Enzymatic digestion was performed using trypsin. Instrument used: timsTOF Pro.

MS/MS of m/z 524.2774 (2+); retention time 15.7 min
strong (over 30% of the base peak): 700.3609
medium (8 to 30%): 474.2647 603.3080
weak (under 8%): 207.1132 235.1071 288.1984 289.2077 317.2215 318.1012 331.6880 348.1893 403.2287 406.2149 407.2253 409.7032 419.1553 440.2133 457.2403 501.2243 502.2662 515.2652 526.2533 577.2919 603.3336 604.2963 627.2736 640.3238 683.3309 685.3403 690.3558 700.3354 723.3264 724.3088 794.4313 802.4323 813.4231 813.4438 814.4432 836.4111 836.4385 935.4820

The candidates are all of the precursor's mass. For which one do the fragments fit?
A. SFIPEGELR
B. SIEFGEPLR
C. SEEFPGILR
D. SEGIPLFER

Option A. Matched b and y ion counts: 8 for A, 1 for B, 1 for C and 0 for D.

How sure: firm
Assigned peaks: 207.11 a2, 235.11 b2, 288.20 y2, 348.19 b3, 407.23 y7++, 457.24 y4-NH3, 474.26 y4, 515.27 prec-H2O++, 603.31 y5, 683.33 y6-NH3, 700.36 y6, 813.44 y7, 814.44 y7 isotope